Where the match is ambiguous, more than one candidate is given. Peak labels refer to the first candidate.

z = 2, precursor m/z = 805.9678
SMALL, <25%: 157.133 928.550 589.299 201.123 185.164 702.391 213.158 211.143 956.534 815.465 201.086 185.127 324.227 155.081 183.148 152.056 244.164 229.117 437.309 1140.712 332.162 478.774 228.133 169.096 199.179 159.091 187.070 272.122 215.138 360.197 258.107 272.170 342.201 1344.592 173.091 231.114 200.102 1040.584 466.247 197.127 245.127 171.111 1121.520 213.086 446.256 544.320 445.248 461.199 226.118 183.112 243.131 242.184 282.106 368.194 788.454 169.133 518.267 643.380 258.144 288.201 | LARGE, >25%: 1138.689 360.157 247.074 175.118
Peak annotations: 175.118 y1 +R; 518.267 y5; 589.299 y6 +A; 702.391 y7 +L; 815.465 y8 +L; 928.550 y9 +L; 1138.689 y11 +PI; 247.074 b2 +MD; 360.157 b3 +I; 245.127 y2-17; 332.162 a3; 157.133 internal LA-28; 183.148 internal IP-28; 185.127 internal LA; 200.102 internal AAG; 201.123 internal DI-28; 211.143 internal IP; 229.117 internal DI; 324.227 internal IIP; 342.201 internal DII; 437.309 internal IIPI
Top hit: MDIIPILLLAAGQSR
Confidence: confident, 99%
Monoisotopic mass: 1609.9225 Da
Precursor error: -0.9 ppm
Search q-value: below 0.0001
Protein match: MobA-like NTP transferase domain-containing protein (SPO1627, Q5LSY7)
Location: 1-15
Species: Ruegeria pomeroyi
Neutral mass: 1609.921 Da
Order not fixed by the main ion series: M1-D2, P5-I6, A11-S14

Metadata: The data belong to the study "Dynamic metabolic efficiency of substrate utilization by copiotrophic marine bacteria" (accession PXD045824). Species in the dataset: Alteromonas macleodii and Ruegeria pomeroyi DSS-3. Experimental condition: strain: DSS-3; material: cells; medium: glucose + acetate. The protease here was trypsin. Acquired on Orbitrap Fusion.